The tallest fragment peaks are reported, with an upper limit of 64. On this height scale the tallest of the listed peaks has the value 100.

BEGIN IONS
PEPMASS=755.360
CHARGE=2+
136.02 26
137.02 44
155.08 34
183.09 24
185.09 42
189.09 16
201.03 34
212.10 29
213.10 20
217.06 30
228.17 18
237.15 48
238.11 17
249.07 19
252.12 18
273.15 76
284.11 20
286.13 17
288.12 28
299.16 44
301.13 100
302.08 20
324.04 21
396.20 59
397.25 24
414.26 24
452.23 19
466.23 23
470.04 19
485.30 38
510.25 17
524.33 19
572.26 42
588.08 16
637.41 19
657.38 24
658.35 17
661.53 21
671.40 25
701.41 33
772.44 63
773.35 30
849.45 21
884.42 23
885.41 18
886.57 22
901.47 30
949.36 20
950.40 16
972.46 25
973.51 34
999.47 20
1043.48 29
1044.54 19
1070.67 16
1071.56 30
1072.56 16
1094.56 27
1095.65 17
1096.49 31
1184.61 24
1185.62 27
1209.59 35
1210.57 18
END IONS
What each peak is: 301.13 (b2+) | 273.15 (a2+) | 396.20 (b3-H2O+) | 137.02 (y1-H2O+) | 299.16 (y3+) | 485.30 (y5+) | 1209.59 (y11+) | 155.08 (y1+) | 1096.49 (y10+) | 212.10 (y2+) | 136.02 (imm(Y)) | 671.40 (y7+) | 414.26 (b3+) | 949.36 (y9+) | 1210.57 (y11+ 13C)
Leading candidate: HYLFYDGESVSGK(+8)
Confidence: very strong
PTMs: a heavy SILAC label on K13
Formula: C63[13C]6H96N14[15N]2O22
Taxon: Homo sapiens
Observed mass: 1508.705 Da

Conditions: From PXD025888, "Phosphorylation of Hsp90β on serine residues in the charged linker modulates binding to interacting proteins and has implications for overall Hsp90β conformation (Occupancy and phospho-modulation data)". Organism(s): Homo sapiens. Measured on Orbitrap Fusion. Fragments were measured at unit resolution, so match them within 0.5 m/z.